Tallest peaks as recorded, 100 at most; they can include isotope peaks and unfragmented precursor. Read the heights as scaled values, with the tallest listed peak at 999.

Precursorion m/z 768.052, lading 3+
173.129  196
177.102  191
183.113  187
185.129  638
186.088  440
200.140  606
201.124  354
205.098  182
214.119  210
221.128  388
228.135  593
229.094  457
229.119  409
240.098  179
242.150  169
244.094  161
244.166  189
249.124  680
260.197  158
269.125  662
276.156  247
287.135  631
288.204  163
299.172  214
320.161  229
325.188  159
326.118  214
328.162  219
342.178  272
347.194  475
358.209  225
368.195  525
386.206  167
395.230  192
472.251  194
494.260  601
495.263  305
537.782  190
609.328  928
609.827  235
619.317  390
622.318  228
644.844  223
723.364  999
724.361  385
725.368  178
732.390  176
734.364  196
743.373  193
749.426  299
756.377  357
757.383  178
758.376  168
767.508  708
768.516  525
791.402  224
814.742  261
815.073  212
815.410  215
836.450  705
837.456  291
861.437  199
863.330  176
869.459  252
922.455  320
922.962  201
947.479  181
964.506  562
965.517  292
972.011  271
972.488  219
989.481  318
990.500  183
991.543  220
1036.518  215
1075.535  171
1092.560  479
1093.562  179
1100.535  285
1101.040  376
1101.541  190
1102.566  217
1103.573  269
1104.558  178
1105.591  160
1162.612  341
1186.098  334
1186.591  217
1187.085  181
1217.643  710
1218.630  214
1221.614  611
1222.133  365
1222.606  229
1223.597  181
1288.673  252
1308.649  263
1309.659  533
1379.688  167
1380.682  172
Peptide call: ANTVYGLGFASEQQLTQFAEK 99%
Modified residues: none; Formula: C103H156N26O34; Cleavages seen: 14 of 20; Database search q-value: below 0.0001; From protein: Homer protein homolog 3 (Homer3, Q99JP6); Position in protein: 85-105; Species: Mus musculus; Observed mass: 2301.134 Da; Order not fixed by the main ion series: A1-N2, Y5-F9, E20-K21
Fragment annotation: y2 at 276.156 | y3 at 347.194 | y4 at 494.260 | y5 at 622.318 | y6 at 723.364 | y7 at 836.450 | y8 at 964.506 | y9 at 1092.560 | y10 at 1221.614 | y11 at 1308.649 | y12 at 1379.688 | b2 at 186.088 | b3 at 287.135 | b4 at 386.206 | y8-17 at 947.479 | y9-17 at 1075.535 | y9-18^2+ at 537.782 | b3-18 at 269.125 | b4-18 at 368.195 | b8-18 at 758.376 | a4 at 358.209 | int(GLG) at 228.135 | int(VYG) at 320.161 | y4 isotope at 495.263 | y6 isotope at 724.361 | y6 2nd isotope at 725.368 | y7 isotope at 837.456 | y8 isotope at 965.517 | y9 isotope at 1093.562 | y12 isotope at 1380.682

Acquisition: The sample is from Mus musculus. Experimental condition: material: brain tryptic digest; dose: 100 ng peptide injected. The peptides result from digestion with trypsin. Measured on Q Exactive (HCD).